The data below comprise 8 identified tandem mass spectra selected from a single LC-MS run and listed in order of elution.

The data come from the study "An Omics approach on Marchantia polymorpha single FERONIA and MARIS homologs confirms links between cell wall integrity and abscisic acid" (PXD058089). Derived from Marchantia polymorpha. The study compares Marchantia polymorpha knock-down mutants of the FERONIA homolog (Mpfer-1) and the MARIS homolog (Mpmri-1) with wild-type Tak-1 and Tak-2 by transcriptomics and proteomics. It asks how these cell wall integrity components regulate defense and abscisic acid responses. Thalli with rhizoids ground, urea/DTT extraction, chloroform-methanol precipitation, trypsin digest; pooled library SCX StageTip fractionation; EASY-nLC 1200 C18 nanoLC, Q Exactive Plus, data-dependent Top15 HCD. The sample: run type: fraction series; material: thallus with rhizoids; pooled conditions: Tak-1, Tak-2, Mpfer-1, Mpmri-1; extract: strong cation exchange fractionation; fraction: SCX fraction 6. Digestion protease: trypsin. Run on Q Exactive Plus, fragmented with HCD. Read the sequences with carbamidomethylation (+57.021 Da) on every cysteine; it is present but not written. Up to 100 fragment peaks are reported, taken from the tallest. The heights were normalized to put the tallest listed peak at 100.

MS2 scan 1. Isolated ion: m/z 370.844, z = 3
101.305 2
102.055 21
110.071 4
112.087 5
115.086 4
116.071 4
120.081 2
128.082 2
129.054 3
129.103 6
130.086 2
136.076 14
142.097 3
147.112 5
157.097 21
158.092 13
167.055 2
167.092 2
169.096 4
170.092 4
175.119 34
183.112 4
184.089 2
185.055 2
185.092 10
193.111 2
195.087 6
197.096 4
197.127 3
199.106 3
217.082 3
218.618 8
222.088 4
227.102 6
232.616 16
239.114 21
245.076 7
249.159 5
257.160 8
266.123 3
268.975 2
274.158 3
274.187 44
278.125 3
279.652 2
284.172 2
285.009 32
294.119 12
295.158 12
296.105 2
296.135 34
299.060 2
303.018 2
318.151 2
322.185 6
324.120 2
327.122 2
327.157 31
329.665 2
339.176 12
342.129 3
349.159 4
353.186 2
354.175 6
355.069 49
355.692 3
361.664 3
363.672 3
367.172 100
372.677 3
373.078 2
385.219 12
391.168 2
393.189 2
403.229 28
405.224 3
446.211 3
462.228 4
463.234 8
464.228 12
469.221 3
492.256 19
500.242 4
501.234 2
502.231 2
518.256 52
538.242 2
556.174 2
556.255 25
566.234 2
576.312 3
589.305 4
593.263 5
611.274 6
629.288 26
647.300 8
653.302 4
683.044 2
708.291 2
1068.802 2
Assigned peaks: 367.172 = b4 | 518.256 = y4 | 274.187 = y2 | 175.119 = y1 | 296.135 = b3 | 403.229 = y3 | 629.288 = y5-18 | 102.055 = immonium E | 239.114 = b2 | 232.616 = b5^2 | 158.092 = y1-17 | 385.219 = y3-18 | 464.228 = b5 | 339.176 = a4 | 257.160 = y2-17 | 647.300 = y5 | 245.076 = int(ED) | 227.102 = int(PE) | 195.087 = int(HG) | 112.087 = immonium R-17 | 593.263 = b6 | 349.159 = b4-18 | 110.071 = immonium H | 169.096 = int(AP) | 500.242 = y4-18 | 199.106 = int(PE-28) | 217.082 = int(ED-28) | 363.672 = y6-18^2 | 266.123 = int(HGA) | 446.211 = b5-18 | 342.129 = int(PED) | 278.125 = b3-18 | 372.677 = y6^2 | 324.120 = int(PED-18) | 184.089 = b4^2 | 193.111 = y3-18^2 | 167.092 = int(HG-28) | 501.234 = y4-17 | 708.291 = b7
Candidates:
* THGAPEDEVR - confident
Modified residues: none
Explained intensity: 57%

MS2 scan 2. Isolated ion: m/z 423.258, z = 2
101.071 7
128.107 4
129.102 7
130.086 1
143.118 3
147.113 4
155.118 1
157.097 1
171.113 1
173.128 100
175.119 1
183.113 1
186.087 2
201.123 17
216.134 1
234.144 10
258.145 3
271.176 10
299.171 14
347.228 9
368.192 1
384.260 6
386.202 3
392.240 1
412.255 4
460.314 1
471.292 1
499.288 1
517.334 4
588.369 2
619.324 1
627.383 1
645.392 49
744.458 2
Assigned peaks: 173.128 = a2 | 645.392 = y7 | 201.123 = b2 | 299.171 = int(GAGI) | 234.144 = y2 | 347.228 = y3 | 129.102 = y1-18 | 517.334 = y5 | 147.113 = y1 | 143.118 = int(GI-28) | 386.202 = b5 | 258.145 = b3 | 744.458 = y8 | 588.369 = y6 | 186.087 = int(GAG) | 499.288 = b6 | 157.097 = int(VG) | 171.113 = int(GI) | 368.192 = b5-18 | 627.383 = y7-18 | 471.292 = a6 | 130.086 = y1-17 | 216.134 = y2-18 | 183.113 = b2-18 | 460.314 = y4
Candidates:
* TVGAGIISK - confident
Modified residues: none
Explained intensity: 87%

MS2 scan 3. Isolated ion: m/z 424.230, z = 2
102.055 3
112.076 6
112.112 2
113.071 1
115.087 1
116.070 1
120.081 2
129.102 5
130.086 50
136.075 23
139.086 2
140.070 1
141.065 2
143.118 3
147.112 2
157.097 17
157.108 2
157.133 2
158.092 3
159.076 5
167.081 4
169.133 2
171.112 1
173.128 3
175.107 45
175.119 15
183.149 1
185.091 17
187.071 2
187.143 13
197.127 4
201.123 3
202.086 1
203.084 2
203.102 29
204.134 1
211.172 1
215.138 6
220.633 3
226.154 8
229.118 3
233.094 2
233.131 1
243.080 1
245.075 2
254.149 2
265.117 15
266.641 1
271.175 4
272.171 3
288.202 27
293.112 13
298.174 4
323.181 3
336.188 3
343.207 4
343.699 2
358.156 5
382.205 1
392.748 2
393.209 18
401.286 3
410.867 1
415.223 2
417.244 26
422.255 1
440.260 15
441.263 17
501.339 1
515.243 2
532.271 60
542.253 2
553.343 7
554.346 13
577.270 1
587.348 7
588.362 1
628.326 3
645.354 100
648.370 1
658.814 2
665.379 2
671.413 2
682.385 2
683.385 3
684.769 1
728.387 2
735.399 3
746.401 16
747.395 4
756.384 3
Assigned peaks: 645.354 = y5 | 532.271 = y4 | 175.107 = a2 | 203.102 = b2 | 288.202 = y2 | 417.244 = y3 | 185.091 = b2-18 | 746.401 = y6 | 175.119 = y1 | 187.143 = int(TL-28) | 215.138 = int(TL) | 298.174 = b3-18 | 197.127 = int(TL-18) | 271.175 = y2-17 | 323.181 = y5^2 | 102.055 = immonium E | 229.118 = int(LD) | 628.326 = y5-17 | 201.123 = int(LD-28) | 158.092 = y1-17 | 415.223 = prec-18^2 | 515.243 = y4-17 | 728.387 = y6-18 | 157.108 = y1-18 | 245.075 = int(DE) | 266.641 = y4^2
Candidates:
* TTLDELR - confident
Modified residues: none
Explained intensity: 55%
Looks chimeric with: YELPPAR (2+, m/z 423.23): 293.112 = b2 | 343.207 = y3 | 440.260 = y4 | 553.343 = y5 | 682.385 = y6

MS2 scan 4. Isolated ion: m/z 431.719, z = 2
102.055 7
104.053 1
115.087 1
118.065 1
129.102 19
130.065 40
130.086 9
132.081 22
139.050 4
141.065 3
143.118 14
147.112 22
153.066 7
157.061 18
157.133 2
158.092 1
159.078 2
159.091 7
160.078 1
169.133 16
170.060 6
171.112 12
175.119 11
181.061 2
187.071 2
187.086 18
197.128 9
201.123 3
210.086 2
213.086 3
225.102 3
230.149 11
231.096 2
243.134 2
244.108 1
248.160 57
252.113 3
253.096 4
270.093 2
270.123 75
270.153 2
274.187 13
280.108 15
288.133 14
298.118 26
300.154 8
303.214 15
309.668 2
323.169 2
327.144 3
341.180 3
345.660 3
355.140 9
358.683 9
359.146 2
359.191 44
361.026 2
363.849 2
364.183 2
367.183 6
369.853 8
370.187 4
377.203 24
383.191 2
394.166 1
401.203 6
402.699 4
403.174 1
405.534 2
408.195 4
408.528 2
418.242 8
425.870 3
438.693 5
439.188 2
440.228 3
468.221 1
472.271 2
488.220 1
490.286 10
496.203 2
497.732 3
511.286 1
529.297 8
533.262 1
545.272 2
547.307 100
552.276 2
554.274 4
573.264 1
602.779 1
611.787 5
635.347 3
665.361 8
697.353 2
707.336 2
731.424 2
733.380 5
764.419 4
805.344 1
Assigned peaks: 547.307 = y5 | 248.160 = y2 | 359.191 = y3-18 | 298.118 = b2-18 | 377.203 = y3 | 147.112 = y1 | 129.102 = y1-18 | 143.118 = int(GL-28) | 288.133 = a2 | 171.112 = int(GL) | 230.149 = y2-18 | 490.286 = y4 | 130.086 = y1-17 | 358.683 = y6-17^2 | 355.140 = b3-18 | 529.297 = y5-18 | 300.154 = int(GLE) | 159.091 = immonium W | 102.055 = a1 | 401.203 = int(GLET) | 733.380 = y6 | 213.086 = int(ET-18) | 231.096 = int(ET) | 243.134 = int(LE) | 472.271 = y4-18 | 244.108 = int(WG) | 468.221 = b4-18
Candidates:
* EWGLETK - confident
Modified residues: none
Explained intensity: 50%

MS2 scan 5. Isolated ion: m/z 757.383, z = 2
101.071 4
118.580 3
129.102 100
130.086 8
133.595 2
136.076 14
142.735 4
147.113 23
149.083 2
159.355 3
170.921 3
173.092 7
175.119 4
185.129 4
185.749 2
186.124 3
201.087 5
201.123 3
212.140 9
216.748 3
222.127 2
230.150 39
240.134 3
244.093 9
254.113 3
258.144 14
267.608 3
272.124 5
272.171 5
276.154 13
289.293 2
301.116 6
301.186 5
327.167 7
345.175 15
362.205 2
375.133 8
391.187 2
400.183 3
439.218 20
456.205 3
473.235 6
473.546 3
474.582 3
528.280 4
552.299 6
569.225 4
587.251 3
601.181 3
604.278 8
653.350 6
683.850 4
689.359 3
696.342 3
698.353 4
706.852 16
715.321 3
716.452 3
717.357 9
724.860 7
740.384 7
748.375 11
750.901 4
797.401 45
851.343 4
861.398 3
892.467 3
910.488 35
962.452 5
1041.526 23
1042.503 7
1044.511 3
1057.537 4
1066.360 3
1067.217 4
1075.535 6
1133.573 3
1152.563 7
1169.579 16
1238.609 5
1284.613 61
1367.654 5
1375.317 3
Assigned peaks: 129.102 = y1-18 | 1284.613 = y11 | 797.401 = y7 | 230.150 = b2 | 910.488 = y8 | 147.113 = y1 | 1041.526 = y9 | 439.218 = y3 | 706.852 = y12^2 | 1169.579 = y10 | 345.175 = b3 | 258.144 = y2-18 | 136.076 = immonium Y | 276.154 = y2 | 748.375 = prec-18^2 | 212.140 = b2-18 | 717.357 = b6 | 244.093 = int(DQ) | 375.133 = int(DQM) | 130.086 = y1-17 | 604.278 = b5 | 327.167 = b3-18 | 740.384 = y6 | 1152.563 = y10-17 | 552.299 = y4 | 473.235 = b4 | 1075.535 = b10 | 653.350 = y5 | 1367.654 = b12 | 962.452 = b9 | 1238.609 = b11 | 101.071 = immonium Q | 698.353 = y12-17^2 | 1057.537 = b10-18 | 861.398 = b8 | 587.251 = b5-17 | 456.205 = b4-17 | 892.467 = y8-18 | 689.359 = a6
Candidates:
* TKDQMLGSTLYEK - confident
Modified residues: none
Explained intensity: 79%

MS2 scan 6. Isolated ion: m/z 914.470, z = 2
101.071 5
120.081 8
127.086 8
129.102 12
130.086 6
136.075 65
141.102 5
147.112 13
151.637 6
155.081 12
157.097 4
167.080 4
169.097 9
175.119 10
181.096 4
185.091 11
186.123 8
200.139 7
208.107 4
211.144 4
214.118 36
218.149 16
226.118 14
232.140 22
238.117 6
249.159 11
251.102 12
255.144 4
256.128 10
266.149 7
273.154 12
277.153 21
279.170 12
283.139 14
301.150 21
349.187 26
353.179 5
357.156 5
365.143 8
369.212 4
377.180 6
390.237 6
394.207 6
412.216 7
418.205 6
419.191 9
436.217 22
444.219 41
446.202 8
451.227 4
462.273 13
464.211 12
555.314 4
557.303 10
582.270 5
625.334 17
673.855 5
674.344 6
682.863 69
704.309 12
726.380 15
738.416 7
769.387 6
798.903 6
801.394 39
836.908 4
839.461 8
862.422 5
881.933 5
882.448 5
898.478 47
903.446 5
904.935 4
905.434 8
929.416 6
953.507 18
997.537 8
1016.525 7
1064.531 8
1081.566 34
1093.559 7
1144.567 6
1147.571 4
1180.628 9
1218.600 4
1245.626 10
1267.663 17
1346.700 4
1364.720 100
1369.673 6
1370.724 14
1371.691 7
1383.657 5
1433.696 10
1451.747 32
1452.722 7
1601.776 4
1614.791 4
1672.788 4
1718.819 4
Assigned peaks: 1364.720 = y12 | 682.863 = y12^2 | 136.075 = immonium Y | 214.118 = b3 | 1081.566 = y9 | 1451.747 = y13 | 349.187 = y3 | 436.217 = a5 | 277.153 = int(LY) | 953.507 = y8 | 625.334 = y5 | 1267.663 = y11 | 218.149 = y2 | 726.380 = y13^2 | 462.273 = y4 | 147.112 = y1 | 129.102 = y1-18 | 464.211 = b5 | 251.102 = int(YS) | 185.091 = int(SP) | 249.159 = int(LY-28) | 1180.628 = y10 | 1064.531 = y9-17 | 186.123 = a3 | 446.202 = b5-18 | 839.461 = y7 | 200.139 = y2-18 | 738.416 = y6 | 412.216 = int(PSVQ) | 674.344 = y12-17^2 | 390.237 = int(LYL) | 377.180 = b4 | 798.903 = y14-18^2 | 130.086 = y1-17 | 673.855 = y12-18^2 | 101.071 = immonium Q | 157.097 = int(GV) | 1346.700 = y12-18 | 167.080 = int(SP-18)
Candidates:
* GGVYSPSVQNTLYLMAK - confident
Modified residues: none
Explained intensity: 56%

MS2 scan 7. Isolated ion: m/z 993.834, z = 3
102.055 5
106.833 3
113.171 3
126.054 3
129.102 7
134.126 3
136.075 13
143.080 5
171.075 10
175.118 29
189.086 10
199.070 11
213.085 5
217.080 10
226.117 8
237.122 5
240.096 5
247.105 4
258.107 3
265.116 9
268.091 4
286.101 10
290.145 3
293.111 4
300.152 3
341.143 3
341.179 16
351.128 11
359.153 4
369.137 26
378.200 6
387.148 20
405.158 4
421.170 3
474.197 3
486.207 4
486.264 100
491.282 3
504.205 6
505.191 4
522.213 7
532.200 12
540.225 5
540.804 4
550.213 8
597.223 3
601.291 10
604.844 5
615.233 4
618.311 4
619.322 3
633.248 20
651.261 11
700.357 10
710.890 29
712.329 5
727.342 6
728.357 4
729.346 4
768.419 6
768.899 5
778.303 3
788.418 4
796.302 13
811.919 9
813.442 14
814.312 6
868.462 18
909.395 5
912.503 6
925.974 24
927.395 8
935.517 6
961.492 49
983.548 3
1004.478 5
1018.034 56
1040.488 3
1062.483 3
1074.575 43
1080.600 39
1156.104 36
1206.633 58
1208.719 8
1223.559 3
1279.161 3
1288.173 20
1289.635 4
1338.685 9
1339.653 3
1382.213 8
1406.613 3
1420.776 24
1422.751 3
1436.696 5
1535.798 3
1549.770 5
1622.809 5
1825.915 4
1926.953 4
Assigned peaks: 486.264 = y4 | 1206.633 = y22^2 | 1018.034 = y19^2 | 961.492 = y18^2 | 1074.575 = y20^2 | 1080.600 = y10 | 1156.104 = y21^2 | 710.890 = y13^2 | 175.118 = y1 | 1420.776 = y13 | 925.974 = y17^2 | 387.148 = b4-18 | 1288.173 = y23^2 | 868.462 = y16^2 | 341.179 = int(PDK) | 813.442 = y7 | 136.075 = immonium Y | 199.070 = b2-18 | 651.261 = b6-18 | 700.357 = y6 | 601.291 = y5 | 217.080 = b2 | 189.086 = a2 | 286.101 = b3-18 | 811.919 = y15^2 | 1338.685 = y24^2 | 265.116 = int(TY) | 927.395 = b8-18 | 550.213 = b5-18 | 1382.213 = y25^2 | 378.200 = int(TYL) | 814.312 = b7-18 | 912.503 = y8 | 237.122 = int(TY-28) | 102.055 = a1 | 213.085 = int(DP) | 604.844 = y11^2 | 540.804 = y10^2 | 247.105 = int(TY-18) | 405.158 = b4 | 290.145 = y2 | 491.282 = int(TYLL) | 1535.798 = y14 | 1279.161 = y23-18^2 | 983.548 = y9 | 300.152 = int(LAD) | 1040.488 = b9-18
Candidates:
* ESSTYTYLLADLSDPDKPAVLVDPVDR - confident
Modified residues: none
Explained intensity: 73%

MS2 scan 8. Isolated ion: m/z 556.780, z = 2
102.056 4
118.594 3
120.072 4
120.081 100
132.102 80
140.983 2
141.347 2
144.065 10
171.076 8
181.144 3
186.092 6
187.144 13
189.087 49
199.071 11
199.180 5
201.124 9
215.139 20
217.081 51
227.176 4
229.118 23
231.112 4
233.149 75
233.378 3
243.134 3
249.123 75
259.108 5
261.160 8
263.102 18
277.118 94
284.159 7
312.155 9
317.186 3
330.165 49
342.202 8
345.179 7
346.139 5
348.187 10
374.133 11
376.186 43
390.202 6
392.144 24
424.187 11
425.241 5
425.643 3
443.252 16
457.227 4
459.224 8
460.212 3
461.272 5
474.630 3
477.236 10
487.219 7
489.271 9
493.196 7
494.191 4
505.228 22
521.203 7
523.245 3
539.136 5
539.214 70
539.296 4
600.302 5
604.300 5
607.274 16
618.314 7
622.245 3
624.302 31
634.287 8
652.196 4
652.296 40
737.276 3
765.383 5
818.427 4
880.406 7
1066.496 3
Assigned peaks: 120.081 = immonium F | 277.118 = b2 | 132.102 = y1 | 249.123 = a2 | 233.149 = y2 | 539.214 = b4 | 217.081 = int(DT) | 330.165 = y3-18 | 189.087 = int(DT-28) | 376.186 = int(FDI) | 652.296 = b5 | 624.302 = a5 | 392.144 = int(EFD) | 229.118 = int(DI) | 505.228 = int(EFDI) | 215.139 = y2-18 | 263.102 = int(FD) | 443.252 = y4-18 | 374.133 = int(EFD-18) | 424.187 = b3 | 199.071 = int(DT-18) | 489.271 = int(FDII) | 201.124 = int(DI-28) | 342.202 = int(DII) | 634.287 = b5-18 | 521.203 = b4-18 | 880.406 = b7 | 765.383 = b6 | 259.108 = b2-18 | 199.180 = int(II-28) | 457.227 = int(DIID) | 102.056 = immonium E | 818.427 = y7-18 | 227.176 = int(II)
Candidates:
* FEFDIIDTL - confident
Modified residues: none
Explained intensity: 81%